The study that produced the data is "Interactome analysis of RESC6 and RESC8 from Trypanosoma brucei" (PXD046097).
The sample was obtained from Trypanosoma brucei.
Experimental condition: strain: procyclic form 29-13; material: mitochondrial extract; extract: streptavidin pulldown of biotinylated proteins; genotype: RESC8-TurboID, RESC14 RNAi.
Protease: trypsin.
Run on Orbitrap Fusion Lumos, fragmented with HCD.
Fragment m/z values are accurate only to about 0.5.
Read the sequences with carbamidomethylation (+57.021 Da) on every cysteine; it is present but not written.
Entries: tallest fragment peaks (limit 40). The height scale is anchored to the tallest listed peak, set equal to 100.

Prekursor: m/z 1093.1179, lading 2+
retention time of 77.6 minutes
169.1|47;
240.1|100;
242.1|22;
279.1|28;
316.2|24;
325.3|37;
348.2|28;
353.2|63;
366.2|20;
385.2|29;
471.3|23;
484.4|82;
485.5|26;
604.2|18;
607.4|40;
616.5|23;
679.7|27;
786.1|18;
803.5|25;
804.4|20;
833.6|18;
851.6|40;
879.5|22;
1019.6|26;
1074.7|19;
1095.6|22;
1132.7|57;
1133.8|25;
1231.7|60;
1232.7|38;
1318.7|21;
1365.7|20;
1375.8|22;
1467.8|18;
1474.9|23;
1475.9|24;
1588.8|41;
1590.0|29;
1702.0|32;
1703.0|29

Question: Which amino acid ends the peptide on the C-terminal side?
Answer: L/I (leucine or isoleucine).

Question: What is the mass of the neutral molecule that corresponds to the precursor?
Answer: 2184.221 Da, found by subtracting 1.00728 from the m/z and multiplying the difference by 2.

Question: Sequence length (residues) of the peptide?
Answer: It contains 21 residues.

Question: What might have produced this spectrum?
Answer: {"IQVEHPVSELVSGVNLPAALL": "high, 99%"}

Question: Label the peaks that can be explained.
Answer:
316.2,y3
484.4,y5
242.1,b2
607.4,b5
803.5,b7
1019.6,b9
1132.7,b10
1231.7,b11
616.5,b11^2+
1318.7,b12
1375.8,b13
1474.9,b14
1588.8,b15
1702.0,b16
851.6,b16^2+
786.1,b15-H2O^2+
485.5,y5 M+1
1133.8,b10 M+1
1232.7,b11 M+1
1475.9,b14 M+1
1590.0,b15 M+1
1703.0,b16 M+1

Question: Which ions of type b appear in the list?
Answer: b2, b5, b7, b9, b10, b11, b12, b13, b14, b15 and b16.